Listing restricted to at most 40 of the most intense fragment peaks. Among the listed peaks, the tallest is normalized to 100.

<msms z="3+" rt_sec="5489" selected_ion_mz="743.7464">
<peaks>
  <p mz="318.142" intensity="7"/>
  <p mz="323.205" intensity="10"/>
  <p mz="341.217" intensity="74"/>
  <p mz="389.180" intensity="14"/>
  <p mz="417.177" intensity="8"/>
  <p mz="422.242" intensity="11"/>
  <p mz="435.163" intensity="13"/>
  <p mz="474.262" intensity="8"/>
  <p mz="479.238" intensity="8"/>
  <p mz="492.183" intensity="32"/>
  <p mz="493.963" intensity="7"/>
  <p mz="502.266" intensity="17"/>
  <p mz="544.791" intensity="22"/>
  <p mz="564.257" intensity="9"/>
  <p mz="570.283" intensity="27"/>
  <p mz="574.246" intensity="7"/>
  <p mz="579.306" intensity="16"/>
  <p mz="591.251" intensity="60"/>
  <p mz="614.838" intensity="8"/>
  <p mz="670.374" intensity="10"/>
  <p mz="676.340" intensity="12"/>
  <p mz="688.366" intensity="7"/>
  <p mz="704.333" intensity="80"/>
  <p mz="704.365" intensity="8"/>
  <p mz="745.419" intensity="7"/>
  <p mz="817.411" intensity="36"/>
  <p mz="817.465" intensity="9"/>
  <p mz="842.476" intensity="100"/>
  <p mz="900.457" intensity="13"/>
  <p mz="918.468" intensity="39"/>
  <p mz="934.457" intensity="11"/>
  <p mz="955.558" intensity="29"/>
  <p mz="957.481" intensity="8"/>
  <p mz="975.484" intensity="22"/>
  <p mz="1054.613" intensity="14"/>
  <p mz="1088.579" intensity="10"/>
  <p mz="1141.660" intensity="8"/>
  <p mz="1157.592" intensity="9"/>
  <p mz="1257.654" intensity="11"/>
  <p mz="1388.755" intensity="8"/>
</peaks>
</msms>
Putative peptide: (pyro)-QHDAGVLITGLSVLPGYAIPPK
Assignment confidence: 0.99
Also possible: none
PTMs: cyclisation to pyroglutamate on the N-terminus | Elemental formula: C104H165N25O29 | Calculated monoisotopic mass: 2228.2205 Da | Backbone bonds with an ion: 13 of 21 | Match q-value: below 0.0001
Peak assignments: 318.142 -> int PGY, 323.205 -> y3-H2O, 341.217 -> y3, 389.180 -> int PGYA, 435.163 -> b4, 479.238 -> b10-H2O^2, 492.183 -> b5, 502.266 -> int PGYAI, 544.791 -> b11^2, 579.306 -> b12-H2O^2, 591.251 -> b6, 676.340 -> a7, 704.333 -> b7, 745.419 -> y7, 817.411 -> b8, 842.476 -> y8, 900.457 -> b9-H2O, 918.468 -> b9, 955.558 -> y9, 957.481 -> b10-H2O, 975.484 -> b10, 1054.613 -> y10, 1088.579 -> b11, 1141.660 -> y11, 1157.592 -> b12-H2O, 1257.654 -> b13-NH3

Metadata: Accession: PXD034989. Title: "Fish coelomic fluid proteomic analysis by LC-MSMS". Protease for the digest: trypsin. The peptides were measured on timsTOF Pro.